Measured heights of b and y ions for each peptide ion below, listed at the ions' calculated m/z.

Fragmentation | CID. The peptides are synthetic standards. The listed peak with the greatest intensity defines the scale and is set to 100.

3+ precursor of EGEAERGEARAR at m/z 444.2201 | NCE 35
175.119   5 y1
201.632   2 y3++
237.151   100 y4++
246.156   5 y2
330.183   7 y6++
402.257   5 y3
408.233   19 y7++
429.683   5 b8++
473.294   5 y4
508.273   5 y9++
543.252   7 b10++
572.794   5 y10++
578.771   5 b11++
601.305   9 y11++
602.337   7 y5
858.359   21 b8

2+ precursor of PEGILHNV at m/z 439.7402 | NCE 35
227.103   28 b2
232.129   13 y2
284.124   5 b3
324.179   11 b6++
326.692   2 y6++
369.188   22 y3
381.201   100 b7++
391.214   4 y7++
397.208   11 b4
482.272   19 y4
510.292   6 b5
595.356   8 y5
647.351   30 b6
652.378   67 y6
761.394   5 b7
781.420   12 y7

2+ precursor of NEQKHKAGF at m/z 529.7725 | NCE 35
166.086   26 y1
223.108   7 y2
244.093   11 b2
280.153   7 y5++
294.145   9 y3
319.156   2 b5++
344.200   4 y6++
372.151   22 b3
383.204   24 b6++
408.230   17 y7++
418.722   43 b7++
422.240   39 y4
447.233   100 b8++
472.751   11 y8++
500.246   13 b4
559.299   63 y5
687.394   26 y6
765.400   20 b6
815.452   13 y7
836.437   4 b7
893.459   11 b8

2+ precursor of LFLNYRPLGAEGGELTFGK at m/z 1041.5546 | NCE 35
351.203   25 y3
374.244   6 b3
452.250   34 y4
488.287   6 b4
533.264   6 y11++
537.808   6 b9++
565.334   22 y5
638.333   12 y13++
651.350   12 b5
666.359   9 b12++
694.377   25 y6
716.383   9 y14++
751.398   22 y7
759.391   19 b14++
797.915   28 y15++
807.451   78 b6
808.420   72 y8
815.933   16 b15++
854.936   38 y16++
866.457   16 b16++
904.504   12 b7
911.478   72 y17++
937.463   25 y9
939.991   19 b17++
968.502   53 b18++
985.013   47 y18++
1017.588   69 b8
1065.521   34 y11
1074.609   22 b9
1145.647   28 b10
1178.605   12 y12
1274.689   88 b11
1275.658   88 y13
1331.711   28 b12
1388.732   22 b13
1431.759   22 y14
1517.775   100 b14
1594.822   12 y15
1630.859   72 b15
1708.865   12 y16
1731.906   53 b16
1878.975   41 b17
1935.996   19 b18

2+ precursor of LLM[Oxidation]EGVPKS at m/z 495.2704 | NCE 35
215.637   1 y4++
227.175   22 b2
234.145   6 y2
244.147   1 y5++
308.669   1 y6++
331.198   100 y3
374.211   8 b3
382.186   23 y7++
430.266   20 y4
438.728   28 y8++
442.749   4 b8++
487.287   33 y5
503.253   4 b4
560.275   6 b5
616.330   22 y6
659.343   76 b6
756.396   8 b7
763.365   65 y7
876.450   5 y8

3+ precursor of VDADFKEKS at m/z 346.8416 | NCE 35
215.103   13 b2
286.140   2 b3
319.679   94 y5++
338.669   2 b6++
377.193   1 y6++
401.167   32 b4
403.190   2 b7++
412.711   29 y7++
467.237   6 b8++
470.225   100 y8++